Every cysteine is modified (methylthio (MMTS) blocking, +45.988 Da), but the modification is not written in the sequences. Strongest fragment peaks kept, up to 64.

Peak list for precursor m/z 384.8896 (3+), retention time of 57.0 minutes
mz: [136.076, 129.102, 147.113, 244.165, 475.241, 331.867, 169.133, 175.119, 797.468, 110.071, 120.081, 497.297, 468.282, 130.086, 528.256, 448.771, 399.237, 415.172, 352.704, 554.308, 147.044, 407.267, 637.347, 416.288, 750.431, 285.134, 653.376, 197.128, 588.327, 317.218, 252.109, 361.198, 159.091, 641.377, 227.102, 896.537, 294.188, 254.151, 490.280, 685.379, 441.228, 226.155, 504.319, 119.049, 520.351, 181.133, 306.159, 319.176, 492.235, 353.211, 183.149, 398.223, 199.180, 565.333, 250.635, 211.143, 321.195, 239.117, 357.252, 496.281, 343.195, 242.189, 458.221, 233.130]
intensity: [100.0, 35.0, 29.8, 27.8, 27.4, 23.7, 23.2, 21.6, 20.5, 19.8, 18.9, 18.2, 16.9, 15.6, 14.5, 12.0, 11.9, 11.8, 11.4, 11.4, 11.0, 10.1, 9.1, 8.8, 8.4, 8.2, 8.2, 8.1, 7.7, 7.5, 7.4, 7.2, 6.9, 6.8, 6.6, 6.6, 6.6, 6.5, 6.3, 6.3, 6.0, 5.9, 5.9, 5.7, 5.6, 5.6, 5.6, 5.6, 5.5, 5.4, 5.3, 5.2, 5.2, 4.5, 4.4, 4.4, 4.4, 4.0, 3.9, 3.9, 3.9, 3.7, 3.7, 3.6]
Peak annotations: y1+ +R 175.119; y2+ +W 361.198; y3+ +N 475.241; y4+ +L 588.327; y5+ +P 685.379; y5++ 343.195; b2+ +KL 242.189; b4+ +PE 468.282; b5+ +P 565.333; y3-NH3+ 458.221; immonium W 159.091
Best match: KLPEPLNWR - probable
Elemental formula: C54H85N15O13
Precursor error: +1.6 ppm
Residues the ladder does not order: K1-L2, P3-E4

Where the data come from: Sample organism: Rattus norvegicus. The sample: strain: BXH6 recombinant inbred; material: liver; genotype: Tuft1 nonsense mutant. Proteins were cut into peptides with trypsin. Data were collected with HCD fragmentation on Orbitrap Exploris 480.